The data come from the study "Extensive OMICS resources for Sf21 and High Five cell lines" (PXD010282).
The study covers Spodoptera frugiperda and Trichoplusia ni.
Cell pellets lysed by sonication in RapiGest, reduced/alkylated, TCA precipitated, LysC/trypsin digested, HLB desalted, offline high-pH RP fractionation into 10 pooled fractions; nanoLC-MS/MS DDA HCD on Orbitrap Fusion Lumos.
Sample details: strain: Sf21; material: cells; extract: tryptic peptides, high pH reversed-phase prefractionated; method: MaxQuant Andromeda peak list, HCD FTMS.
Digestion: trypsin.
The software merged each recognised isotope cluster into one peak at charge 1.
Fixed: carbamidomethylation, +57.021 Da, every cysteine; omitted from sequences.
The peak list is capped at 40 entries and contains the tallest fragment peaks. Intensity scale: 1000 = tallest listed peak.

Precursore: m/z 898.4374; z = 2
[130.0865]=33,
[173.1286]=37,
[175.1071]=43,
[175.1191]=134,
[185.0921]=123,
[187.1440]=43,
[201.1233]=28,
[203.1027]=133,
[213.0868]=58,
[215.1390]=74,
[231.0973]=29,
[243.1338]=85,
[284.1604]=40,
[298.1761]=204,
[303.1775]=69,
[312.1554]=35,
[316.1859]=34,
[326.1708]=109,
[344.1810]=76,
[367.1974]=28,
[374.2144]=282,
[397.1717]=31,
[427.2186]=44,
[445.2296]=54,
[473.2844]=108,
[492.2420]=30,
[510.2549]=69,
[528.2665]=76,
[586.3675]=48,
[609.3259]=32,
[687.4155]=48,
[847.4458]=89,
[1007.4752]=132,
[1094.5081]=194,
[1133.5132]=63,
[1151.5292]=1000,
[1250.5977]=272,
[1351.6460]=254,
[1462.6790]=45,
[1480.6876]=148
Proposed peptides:
1. TTIETVGSCCTLVAQR	near certain
Modified residues: only the fixed ones
Elemental formula: C72H126N22O27S2
Mass error: -0.1 ppm
Bond coverage: 14 of 15
Stretches of unproven order: none
Assignments:
[130.0865]=33 <unknown>,
[173.1286]=37 <int(TV-CO)>,
[175.1071]=43 <a2+>,
[175.1191]=134 <y1+>,
[185.0921]=123 <b2-H2O+>,
[187.1440]=43 <int(TI-CO)>,
[201.1233]=28 <int(TV)>,
[203.1027]=133 <b2+>,
[213.0868]=58 <int(ET-H2O)>,
[215.1390]=74 <int(TI)>,
[231.0973]=29 <int(ET)>,
[243.1338]=85 <int(IE)>,
[284.1604]=40 <unknown>,
[298.1761]=204 <b3-H2O+>,
[303.1775]=69 <y2+>,
[312.1554]=35 <unknown>,
[316.1859]=34 <b3+>,
[326.1708]=109 <int(TIE-H2O)>,
[344.1810]=76 <int(TIE)>,
[367.1974]=28 <unknown>,
[374.2144]=282 <y3+>,
[397.1717]=31 <unknown>,
[427.2186]=44 <b4-H2O+>,
[445.2296]=54 <b4+>,
[473.2844]=108 <y4+>,
[492.2420]=30 <unknown>,
[510.2549]=69 <unknown>,
[528.2665]=76 <b5-H2O+>,
[586.3675]=48 <y5+>,
[609.3259]=32 <unknown>,
[687.4155]=48 <y6+>,
[847.4458]=89 <y7+>,
[1007.4752]=132 <y8+>,
[1094.5081]=194 <y9+>,
[1133.5132]=63 <y10-H2O+>,
[1151.5292]=1000 <y10+>,
[1250.5977]=272 <y11+>,
[1351.6460]=254 <y12+>,
[1462.6790]=45 <y13-H2O+>,
[1480.6876]=148 <y13+>